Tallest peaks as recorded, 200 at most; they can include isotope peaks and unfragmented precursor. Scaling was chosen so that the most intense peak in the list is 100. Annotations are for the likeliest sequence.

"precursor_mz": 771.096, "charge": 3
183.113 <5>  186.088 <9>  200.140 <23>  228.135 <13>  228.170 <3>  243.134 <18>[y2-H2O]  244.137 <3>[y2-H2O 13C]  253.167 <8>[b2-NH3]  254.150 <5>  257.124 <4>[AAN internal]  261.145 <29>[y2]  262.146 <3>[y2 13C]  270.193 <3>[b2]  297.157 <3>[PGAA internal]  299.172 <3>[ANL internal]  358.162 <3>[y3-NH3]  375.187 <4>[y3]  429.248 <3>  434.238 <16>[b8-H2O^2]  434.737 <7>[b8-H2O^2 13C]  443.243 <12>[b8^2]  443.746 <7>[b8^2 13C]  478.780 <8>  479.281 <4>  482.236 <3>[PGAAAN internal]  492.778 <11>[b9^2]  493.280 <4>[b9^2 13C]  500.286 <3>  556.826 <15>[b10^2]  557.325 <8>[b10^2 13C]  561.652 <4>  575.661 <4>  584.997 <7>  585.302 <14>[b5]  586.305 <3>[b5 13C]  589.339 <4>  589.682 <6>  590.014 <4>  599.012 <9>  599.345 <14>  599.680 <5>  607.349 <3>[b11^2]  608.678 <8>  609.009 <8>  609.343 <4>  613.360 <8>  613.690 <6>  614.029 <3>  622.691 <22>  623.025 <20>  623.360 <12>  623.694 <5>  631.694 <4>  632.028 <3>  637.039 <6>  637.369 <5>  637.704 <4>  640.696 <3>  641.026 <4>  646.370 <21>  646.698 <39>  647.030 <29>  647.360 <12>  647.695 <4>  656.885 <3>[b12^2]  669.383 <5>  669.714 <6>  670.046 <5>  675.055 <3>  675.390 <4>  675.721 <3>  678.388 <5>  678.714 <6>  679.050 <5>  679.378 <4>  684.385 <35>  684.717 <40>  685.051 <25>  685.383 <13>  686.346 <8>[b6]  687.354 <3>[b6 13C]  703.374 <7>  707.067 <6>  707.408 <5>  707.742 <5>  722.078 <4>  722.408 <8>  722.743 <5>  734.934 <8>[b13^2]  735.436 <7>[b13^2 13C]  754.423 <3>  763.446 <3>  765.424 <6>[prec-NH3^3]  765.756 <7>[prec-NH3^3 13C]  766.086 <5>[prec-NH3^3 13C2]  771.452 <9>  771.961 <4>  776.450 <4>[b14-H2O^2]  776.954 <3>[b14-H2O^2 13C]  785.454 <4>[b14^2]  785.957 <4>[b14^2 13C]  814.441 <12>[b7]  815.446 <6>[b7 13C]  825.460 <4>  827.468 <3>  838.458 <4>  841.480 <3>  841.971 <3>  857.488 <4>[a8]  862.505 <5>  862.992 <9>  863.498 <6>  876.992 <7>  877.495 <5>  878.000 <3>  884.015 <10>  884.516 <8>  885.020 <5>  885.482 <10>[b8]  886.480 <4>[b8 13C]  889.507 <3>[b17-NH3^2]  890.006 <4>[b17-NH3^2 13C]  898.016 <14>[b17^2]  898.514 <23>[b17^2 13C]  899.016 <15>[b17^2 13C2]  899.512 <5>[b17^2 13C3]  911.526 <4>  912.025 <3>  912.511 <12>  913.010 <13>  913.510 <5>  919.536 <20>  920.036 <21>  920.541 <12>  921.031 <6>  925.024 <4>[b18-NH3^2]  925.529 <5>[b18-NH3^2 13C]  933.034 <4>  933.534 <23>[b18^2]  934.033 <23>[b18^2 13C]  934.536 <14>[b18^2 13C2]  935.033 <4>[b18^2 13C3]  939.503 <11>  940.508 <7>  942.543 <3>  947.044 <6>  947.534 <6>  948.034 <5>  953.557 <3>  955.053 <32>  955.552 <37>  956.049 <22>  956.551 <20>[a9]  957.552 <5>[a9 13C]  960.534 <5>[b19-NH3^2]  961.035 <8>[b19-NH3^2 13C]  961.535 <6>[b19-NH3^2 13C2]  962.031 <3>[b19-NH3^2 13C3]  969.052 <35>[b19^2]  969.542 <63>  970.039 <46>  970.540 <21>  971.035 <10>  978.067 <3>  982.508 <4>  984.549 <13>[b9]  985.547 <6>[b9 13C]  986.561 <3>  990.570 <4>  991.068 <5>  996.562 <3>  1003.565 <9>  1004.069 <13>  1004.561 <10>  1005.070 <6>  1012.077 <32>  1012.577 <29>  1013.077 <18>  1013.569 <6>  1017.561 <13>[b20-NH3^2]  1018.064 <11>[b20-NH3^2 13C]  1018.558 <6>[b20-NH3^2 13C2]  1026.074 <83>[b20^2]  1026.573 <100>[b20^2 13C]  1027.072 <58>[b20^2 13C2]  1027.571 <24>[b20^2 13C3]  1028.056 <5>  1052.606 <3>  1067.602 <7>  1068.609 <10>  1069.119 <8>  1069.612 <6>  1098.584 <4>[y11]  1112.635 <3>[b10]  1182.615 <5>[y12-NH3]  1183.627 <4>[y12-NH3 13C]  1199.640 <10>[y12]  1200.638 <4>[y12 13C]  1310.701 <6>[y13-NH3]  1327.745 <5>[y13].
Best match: LREGETKAVKTVRTPGAAANLE (confident)
Modifications: none
Molecular formula: C98H171N31O33
Backbone bonds with an ion: 15 of 21
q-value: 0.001
Protein match: Alpha-1B-glycoprotein (A1BG, P04217)
Position in protein: 435-456
Measured neutral mass: 2310.266 Da
Residues the ladder does not order: L1-R2, E3-E5, P15-A17, L21-E22

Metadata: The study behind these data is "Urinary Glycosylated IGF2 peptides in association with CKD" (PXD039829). Derived from Homo sapiens. The sample: material: urine; method: CE-MS/MS, Orbitrap Velos, positive mode, HCD. The peptides were analyzed without enzymatic digestion.